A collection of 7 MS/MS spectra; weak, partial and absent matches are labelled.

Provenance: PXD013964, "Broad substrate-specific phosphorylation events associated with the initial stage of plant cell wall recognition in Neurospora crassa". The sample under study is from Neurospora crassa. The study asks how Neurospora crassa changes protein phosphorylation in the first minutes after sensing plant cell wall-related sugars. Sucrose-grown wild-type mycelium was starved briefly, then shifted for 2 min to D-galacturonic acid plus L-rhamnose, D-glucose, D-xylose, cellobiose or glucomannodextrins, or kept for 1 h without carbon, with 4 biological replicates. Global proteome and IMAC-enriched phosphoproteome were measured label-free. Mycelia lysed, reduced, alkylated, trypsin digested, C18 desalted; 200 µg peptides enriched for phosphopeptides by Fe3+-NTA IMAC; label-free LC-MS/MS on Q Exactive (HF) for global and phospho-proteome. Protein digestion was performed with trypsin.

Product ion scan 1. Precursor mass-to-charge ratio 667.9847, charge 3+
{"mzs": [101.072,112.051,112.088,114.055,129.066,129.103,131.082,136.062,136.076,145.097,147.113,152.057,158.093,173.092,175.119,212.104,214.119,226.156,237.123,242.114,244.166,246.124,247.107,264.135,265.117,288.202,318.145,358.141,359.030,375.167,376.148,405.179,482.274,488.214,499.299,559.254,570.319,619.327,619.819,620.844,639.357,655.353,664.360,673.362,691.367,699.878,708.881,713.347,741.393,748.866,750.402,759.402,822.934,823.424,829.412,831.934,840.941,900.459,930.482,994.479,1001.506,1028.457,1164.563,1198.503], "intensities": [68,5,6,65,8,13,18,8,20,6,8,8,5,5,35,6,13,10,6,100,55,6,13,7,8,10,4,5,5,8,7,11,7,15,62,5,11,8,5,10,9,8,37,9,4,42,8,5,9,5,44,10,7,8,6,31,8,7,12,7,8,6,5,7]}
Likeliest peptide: [Acetyl]-AQYTASTGSSLRAS[Phospho]PNLR
Estimated confidence: fairly high
Elemental formula: C80H133N26O32P
Cleavages seen: 8 of 17
Species: Neurospora crassa
Labelled peaks:
imm(Q) 101.072
imm(R-NH3) 112.088
b1+ 114.055
imm(Y) 136.076
internal-TA-CO 145.097
y1-NH3+ 158.093
internal-TA 173.092
y1+ 175.119
internal-PN 212.104
a2+ 214.119
internal-YT-CO 237.123
b2+ 242.114
internal-YT-H2O 247.107
internal-YT 265.117
y2+ 288.202
b3+ 405.179
y4-NH3+ 482.274
b4-H2O+ 488.214
y4+ 499.299
b5-H2O+ 559.254
y11-H3PO4++ 570.319
y12-H3PO4++ 620.844
y6-H3PO4+ 639.357
y13-H3PO4++ 664.360
y14-H3PO4++ 699.878
y13++ 713.347
y14++ 748.866
y15-H3PO4++ 750.402
y16-H3PO4++ 831.934

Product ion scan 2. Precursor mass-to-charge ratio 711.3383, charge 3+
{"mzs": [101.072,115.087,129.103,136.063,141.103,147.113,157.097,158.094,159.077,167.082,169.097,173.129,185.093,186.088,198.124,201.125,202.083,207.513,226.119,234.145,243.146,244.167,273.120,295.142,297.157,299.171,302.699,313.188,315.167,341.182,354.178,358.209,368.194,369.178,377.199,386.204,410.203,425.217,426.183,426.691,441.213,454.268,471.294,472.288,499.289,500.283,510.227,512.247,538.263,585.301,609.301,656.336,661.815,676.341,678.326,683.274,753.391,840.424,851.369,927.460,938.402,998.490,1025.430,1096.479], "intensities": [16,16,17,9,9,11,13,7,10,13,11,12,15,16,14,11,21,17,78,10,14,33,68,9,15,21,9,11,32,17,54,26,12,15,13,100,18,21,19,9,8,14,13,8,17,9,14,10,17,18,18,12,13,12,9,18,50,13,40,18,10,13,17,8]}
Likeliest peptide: ISNAIPSPQQASSPAGSQS[Phospho]PK
Estimated confidence: high
Elemental formula: C86H143N26O35P
Cleavages seen: 11 of 20
Species: Neurospora crassa
Labelled peaks:
imm(Q) 101.072
y1-H2O+ 129.103
internal-PA-CO 141.103
y1+ 147.113
y3-H3PO4++ 157.097
internal-NA-CO 158.094
internal-AS 159.077
internal-PS-H2O 167.082
internal-PA 169.097
a2+ 173.129
internal-PS 185.093
internal-NA 186.088
internal-PQ-CO 198.124
b2+ 201.125
internal-SN 202.083
internal-PQ 226.119
y2+ 244.167
internal-SNA 273.120
b3-H2O+ 297.157
internal-NAI 299.171
y3-H3PO4+ 313.188
b3+ 315.167
internal-PQQ 354.178
a4+ 358.209
b4-H2O+ 368.194
b4-NH3+ 369.178
y8-H3PO4++ 377.199
b4+ 386.204
internal-PSPQ 410.203
internal-PQQA 425.217
y8++ 426.183
internal-SPQQ 441.213
a5+ 471.294
b5+ 499.289
internal-PQQAS 512.247
internal-PSPQQ 538.263
y6-H3PO4+ 585.301
internal-PSPQQA 609.301
y7-H3PO4+ 656.336
y14-H3PO4++ 676.341
y6+ 683.274
y8-H3PO4+ 753.391
y9-H3PO4+ 840.424
y8+ 851.369
y10-H3PO4+ 927.460
y9+ 938.402
y11-H3PO4+ 998.490
y10+ 1025.430
y11+ 1096.479

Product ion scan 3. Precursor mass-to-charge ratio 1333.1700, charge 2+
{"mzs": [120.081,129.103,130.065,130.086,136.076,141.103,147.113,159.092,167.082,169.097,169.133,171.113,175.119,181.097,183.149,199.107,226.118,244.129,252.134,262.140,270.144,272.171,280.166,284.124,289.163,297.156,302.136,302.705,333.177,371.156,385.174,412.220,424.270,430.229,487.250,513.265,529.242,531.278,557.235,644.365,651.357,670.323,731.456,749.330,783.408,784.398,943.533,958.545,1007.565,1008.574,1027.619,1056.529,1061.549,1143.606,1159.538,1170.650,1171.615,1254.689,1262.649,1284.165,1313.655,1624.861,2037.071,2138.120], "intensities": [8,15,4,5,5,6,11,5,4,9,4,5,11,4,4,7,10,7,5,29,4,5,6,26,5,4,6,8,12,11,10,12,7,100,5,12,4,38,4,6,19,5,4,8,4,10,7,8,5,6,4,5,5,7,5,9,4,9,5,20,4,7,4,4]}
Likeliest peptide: TGS[Phospho]PLGRPPLPAQPTGDWLITPADK
Estimated confidence: low
Close rivals: T[Phospho]GSPLGRPPLPAQPTGDWLITPADK, low
The peaks do not settle the modification site.
Species: Neurospora crassa
Labelled peaks for the leading candidate:
y1-H2O+ 129.103
y1-NH3+ 130.086
internal-PA-CO 141.103
y1+ 147.113
imm(W) 159.092
internal-PA 169.097
internal-LG 171.113
internal-PT-H2O 181.097
internal-PT 199.107
internal-QP 226.118
y2-H2O+ 244.129
internal-TPA-H2O 252.134
y2+ 262.140
internal-TPA 270.144
internal-PAD 284.124
internal-PAQ 297.156
y3+ 333.177
internal-PTGD 371.156
internal-TPAD 385.174
y4-H2O+ 412.220
internal-PLGR 424.270
y4+ 430.229
y5-H2O+ 513.265
y5+ 531.278
internal-PTGDW 557.235
y6+ 644.365
b7-H3PO4+ 651.357
internal-PTGDWL 670.323
b7+ 749.330
y8+ 943.533
b10-H3PO4+ 958.545
b10+ 1056.529
y22++ 1170.650
b13-H3PO4+ 1254.689
precursor-H3PO4++ 1284.165
y12+ 1313.655
b17-H3PO4+ 1624.861
b20-H3PO4+ 2037.071
b21-H3PO4+ 2138.120

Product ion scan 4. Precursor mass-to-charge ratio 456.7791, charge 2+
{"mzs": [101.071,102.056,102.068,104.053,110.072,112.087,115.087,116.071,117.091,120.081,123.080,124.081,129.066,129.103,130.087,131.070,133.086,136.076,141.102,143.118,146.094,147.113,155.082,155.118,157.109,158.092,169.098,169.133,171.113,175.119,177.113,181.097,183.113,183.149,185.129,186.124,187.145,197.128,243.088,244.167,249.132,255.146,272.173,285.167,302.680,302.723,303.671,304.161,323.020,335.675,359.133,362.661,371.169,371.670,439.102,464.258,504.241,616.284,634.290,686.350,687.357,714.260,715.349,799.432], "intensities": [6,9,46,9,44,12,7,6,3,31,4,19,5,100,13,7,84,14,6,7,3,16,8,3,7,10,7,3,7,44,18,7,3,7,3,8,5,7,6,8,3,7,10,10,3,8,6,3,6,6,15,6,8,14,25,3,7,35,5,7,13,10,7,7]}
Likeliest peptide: unassigned

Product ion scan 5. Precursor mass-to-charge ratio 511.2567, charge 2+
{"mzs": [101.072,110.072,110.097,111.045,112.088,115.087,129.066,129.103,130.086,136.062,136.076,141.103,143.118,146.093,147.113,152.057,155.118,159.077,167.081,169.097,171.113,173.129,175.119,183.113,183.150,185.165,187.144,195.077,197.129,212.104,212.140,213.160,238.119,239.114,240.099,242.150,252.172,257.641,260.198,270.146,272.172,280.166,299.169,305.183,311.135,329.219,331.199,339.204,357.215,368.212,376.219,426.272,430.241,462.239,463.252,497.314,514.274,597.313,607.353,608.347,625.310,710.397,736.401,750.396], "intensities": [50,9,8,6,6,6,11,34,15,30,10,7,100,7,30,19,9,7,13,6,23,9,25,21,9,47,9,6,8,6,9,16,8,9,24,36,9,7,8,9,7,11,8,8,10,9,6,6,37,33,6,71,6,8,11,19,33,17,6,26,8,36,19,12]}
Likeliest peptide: GLQQAPS[Phospho]LK
Estimated confidence: fairly high
Elemental formula: C41H73N12O16P
Cleavages seen: 4 of 8
Species: Neurospora crassa
Labelled peaks:
imm(Q) 101.072
y1-H2O+ 129.103
y1-NH3+ 130.086
a2+ 143.118
y1+ 147.113
b2+ 171.113
y2+ 260.198
b3+ 299.169
y3-H3PO4+ 329.219
y4-H3PO4+ 426.272
y5-H3PO4+ 497.314

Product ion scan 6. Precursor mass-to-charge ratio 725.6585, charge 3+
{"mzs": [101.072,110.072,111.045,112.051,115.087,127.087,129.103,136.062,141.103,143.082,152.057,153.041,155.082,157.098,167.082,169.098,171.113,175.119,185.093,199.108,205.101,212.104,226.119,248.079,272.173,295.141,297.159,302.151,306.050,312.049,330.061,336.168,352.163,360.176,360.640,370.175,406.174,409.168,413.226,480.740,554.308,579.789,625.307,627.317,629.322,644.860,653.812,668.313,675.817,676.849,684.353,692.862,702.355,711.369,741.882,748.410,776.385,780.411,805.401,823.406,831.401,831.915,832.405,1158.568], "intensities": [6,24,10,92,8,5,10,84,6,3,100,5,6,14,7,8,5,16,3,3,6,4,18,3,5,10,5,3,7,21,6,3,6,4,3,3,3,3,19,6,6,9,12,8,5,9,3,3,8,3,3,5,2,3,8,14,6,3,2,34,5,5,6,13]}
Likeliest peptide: none found

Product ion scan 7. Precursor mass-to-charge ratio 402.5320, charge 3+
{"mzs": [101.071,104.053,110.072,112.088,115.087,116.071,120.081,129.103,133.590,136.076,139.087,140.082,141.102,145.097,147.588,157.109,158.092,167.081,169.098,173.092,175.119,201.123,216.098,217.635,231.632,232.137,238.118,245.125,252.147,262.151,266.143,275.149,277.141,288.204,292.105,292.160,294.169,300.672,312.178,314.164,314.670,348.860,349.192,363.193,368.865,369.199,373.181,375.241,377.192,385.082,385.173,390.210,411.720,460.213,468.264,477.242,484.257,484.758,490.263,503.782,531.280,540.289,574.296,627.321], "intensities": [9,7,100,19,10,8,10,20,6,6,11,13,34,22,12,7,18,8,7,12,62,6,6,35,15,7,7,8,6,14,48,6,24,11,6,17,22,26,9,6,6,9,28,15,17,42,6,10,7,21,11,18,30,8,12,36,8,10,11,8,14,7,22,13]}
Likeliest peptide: no peptide assigned